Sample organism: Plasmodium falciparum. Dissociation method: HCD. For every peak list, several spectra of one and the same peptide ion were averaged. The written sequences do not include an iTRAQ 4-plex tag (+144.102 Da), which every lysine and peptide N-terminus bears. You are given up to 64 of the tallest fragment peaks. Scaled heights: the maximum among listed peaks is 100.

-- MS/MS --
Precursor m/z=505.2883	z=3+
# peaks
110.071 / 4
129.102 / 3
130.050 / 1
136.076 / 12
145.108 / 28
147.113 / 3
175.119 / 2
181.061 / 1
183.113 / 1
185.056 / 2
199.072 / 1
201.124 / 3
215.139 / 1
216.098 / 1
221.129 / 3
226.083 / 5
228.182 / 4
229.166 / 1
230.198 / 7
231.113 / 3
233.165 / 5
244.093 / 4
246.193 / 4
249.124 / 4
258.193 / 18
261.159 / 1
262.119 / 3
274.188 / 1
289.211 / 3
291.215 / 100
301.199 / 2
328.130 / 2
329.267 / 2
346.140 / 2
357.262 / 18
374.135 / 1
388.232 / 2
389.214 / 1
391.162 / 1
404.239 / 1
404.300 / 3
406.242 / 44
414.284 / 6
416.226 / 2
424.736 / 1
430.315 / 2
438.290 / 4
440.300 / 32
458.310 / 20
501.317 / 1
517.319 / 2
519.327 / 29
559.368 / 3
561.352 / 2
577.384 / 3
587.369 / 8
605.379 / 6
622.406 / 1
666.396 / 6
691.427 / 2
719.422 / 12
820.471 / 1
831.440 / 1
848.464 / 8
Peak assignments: 145.11 is cleaved tag | 183.11 is internal VT-H2O | 201.12 is internal VT | 216.10 is internal NE-CO | 221.13 is internal TF-CO | 226.08 is internal NE-H2O | 230.20 is a1 | 231.11 is internal TF-H2O | 233.17 is internal FL-CO | 244.09 is internal NE | 249.12 is internal TF | 258.19 is b1 | 261.16 is internal FL | 262.12 is internal FN | 274.19 is y1-NH3 | 291.22 is y1 | 329.27 is a2 | 357.26 is b2 | 388.23 is y2-H2O | 389.21 is y2-NH3 | 391.16 is internal FNE | 406.24 is y2 | 430.32 is a3 | 440.30 is b3-H2O | 458.31 is b3 | 501.32 is y3-H2O | 519.33 is y3 | 577.38 is a4 | 587.37 is b4-H2O | 605.38 is b4 | 666.40 is y4 | 691.43 is a5 | 719.42 is b5 | 820.47 is a6 | 831.44 is b6-NH3 | 848.46 is b6
Top candidate: IVTFNEFLDK, 99%
Formula: C66[13C]6H112N14[15N]2O19 | Theoretical neutral mass: 1512.8432 Da | Bonds covered: 9 of 9 | Order taken from the database: none